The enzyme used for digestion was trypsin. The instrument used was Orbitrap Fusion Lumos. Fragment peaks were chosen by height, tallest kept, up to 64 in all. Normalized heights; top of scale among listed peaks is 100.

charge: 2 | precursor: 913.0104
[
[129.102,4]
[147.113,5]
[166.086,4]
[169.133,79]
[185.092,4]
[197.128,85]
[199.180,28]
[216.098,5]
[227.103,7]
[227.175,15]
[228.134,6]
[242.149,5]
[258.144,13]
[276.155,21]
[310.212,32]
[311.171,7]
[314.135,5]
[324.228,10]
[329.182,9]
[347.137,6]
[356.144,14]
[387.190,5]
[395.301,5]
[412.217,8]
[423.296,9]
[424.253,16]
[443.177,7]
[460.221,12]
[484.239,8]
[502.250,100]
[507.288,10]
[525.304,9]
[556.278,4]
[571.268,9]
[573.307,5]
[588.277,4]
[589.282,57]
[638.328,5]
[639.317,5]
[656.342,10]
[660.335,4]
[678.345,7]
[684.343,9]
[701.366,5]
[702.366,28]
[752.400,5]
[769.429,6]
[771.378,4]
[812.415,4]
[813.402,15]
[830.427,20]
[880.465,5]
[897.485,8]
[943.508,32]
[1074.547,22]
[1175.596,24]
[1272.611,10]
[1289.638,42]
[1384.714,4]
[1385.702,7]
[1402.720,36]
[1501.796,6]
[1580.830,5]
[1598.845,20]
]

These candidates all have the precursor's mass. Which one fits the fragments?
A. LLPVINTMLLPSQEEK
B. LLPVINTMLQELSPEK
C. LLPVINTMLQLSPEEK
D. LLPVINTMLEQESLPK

Candidate C: LLPVINTMLQLSPEEK.

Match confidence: very strong, 99%
Ions assigned: 502.250 is y4, 197.128 is internal PV, 169.133 is internal PV-CO, 589.282 is y5, 1289.638 is y11, 1402.720 is y12, 310.212 is internal LPV, 943.508 is y8, 199.180 is a2, 702.366 is y6, 1175.596 is y10, 1074.547 is y9, 276.155 is y2, 1598.845 is y14, 830.427 is y7, 424.253 is internal PVIN, 813.402 is y7-NH3, 227.175 is b2, 356.144 is internal PEE, 258.144 is y2-H2O, 460.221 is internal INTM, 324.228 is b3, 656.342 is internal PVINTM, 1272.611 is y11-NH3, 329.182 is internal INT, 525.304 is internal PVINT, 423.296 is b4, 571.268 is y5-H2O, 484.239 is y4-H2O, 311.171 is internal INT-H2O, 1385.702 is y12-NH3, 227.103 is internal PE, 443.177 is internal SPEE, 228.134 is internal IN, 347.137 is internal NTM, 1501.796 is y13, 242.149 is internal LQ, 1580.830 is y14-H2O, 387.190 is y3-H2O, 395.301 is a4, 216.098 is internal NT, 147.113 is y1, 314.135 is internal SPE, 812.415 is y7-H2O, 185.092 is internal SP, 1384.714 is y12-H2O, 129.102 is y1-H2O